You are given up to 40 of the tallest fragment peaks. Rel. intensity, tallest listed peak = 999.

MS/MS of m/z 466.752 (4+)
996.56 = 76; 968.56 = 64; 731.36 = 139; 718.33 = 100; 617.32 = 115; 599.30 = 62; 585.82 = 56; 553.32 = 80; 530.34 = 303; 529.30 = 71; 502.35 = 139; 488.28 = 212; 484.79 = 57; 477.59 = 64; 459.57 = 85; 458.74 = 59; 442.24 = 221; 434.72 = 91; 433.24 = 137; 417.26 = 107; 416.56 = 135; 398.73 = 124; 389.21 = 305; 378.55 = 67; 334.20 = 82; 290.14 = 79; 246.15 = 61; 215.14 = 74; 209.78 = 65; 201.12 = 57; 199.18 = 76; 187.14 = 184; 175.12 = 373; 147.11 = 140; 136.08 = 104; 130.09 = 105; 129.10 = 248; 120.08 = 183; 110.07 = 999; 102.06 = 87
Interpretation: RLFLHESIHNEVVDR
Match probability: 0.99
Modifications: none
Formula: C82H130N26O24
Bond coverage: 12 of 14
Observed mass: 1862.979 Da
Residues whose order the peaks leave open: R1-F3
Matched peaks: imm E = 102.06, imm H = 110.07, imm F = 120.08, y1 = 175.12, SI internal = 201.12, y2 = 290.14, b5²⁺ = 334.20, b9³⁺ = 378.55, y3 = 389.21, b6²⁺ = 398.73, b10³⁺ = 416.56, b3 = 417.26, b7-H2O²⁺ = 433.24, y7²⁺ = 434.72, b7²⁺ = 442.24, b11³⁺ = 459.57, y4 = 488.28, a4 = 502.35, b4 = 530.34, y10²⁺ = 599.30, y5 = 617.32, y6 = 731.36, b8 = 996.56

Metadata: The sample was prepared from Mus musculus. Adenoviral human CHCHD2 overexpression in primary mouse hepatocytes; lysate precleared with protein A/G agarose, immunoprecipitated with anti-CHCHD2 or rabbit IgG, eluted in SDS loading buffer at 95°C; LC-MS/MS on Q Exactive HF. Experimental condition: material: primary hepatocytes; genotype: overexpression of human CHCHD2 (adenovirus); extract: co-immunoprecipitation eluate. Proteins were cut into peptides with trypsin. MS instrument: Q Exactive HF.